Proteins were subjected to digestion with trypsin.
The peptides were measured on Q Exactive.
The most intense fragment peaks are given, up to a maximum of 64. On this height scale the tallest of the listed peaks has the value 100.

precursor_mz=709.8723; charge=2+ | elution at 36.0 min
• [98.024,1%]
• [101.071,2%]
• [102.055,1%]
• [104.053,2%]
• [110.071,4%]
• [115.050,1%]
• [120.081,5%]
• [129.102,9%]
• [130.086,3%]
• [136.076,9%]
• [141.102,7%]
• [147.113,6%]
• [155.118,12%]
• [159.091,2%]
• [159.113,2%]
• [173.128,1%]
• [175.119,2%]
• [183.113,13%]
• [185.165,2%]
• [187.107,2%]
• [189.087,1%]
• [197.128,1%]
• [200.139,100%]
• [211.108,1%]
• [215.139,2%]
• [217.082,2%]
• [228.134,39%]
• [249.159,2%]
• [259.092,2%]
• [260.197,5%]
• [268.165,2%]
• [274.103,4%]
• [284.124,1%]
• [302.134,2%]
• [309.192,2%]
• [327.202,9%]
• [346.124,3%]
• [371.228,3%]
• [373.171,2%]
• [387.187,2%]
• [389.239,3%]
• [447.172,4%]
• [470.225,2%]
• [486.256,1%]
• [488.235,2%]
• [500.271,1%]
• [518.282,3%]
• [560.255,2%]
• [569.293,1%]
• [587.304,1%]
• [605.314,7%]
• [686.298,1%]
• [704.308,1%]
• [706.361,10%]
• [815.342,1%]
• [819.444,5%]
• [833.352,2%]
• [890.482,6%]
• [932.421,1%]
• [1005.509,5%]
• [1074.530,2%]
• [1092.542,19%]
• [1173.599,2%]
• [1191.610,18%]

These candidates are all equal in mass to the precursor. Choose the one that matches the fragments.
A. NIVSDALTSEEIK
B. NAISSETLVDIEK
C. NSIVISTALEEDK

The answer is NIVSDALTSEEIK, option A. Match counts for b and y ions: 13 for A, 2 for B and 2 for C.

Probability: 99%
What each peak is:
- E immonium, 102.055
- y1-H2O, 129.102
- y1-NH3, 130.086
- y1, 147.113
- internal-VS-CO, 159.113
- internal-VS, 187.107
- internal-TS, 189.087
- internal-LT-H2O, 197.128
- a2, 200.139
- b2-NH3, 211.108
- internal-LT, 215.139
- internal-SE, 217.082
- b2, 228.134
- internal-EE, 259.092
- y2, 260.197
- internal-SDA, 274.103
- internal-VSD-H2O, 284.124
- internal-VSD, 302.134
- b3-H2O, 309.192
- b3, 327.202
- internal-SEE, 346.124
- y3-H2O, 371.228
- internal-VSDA, 373.171
- internal-SDAL, 387.187
- y3, 389.239
- internal-TSEE, 447.172
- y4-H2O, 500.271
- y4, 518.282
- y5-H2O, 587.304
- y5, 605.314
- y6, 706.361
- y7, 819.444
- y8, 890.482
- y9, 1005.509
- y10-H2O, 1074.530
- y10, 1092.542
- y11-H2O, 1173.599
- y11, 1191.610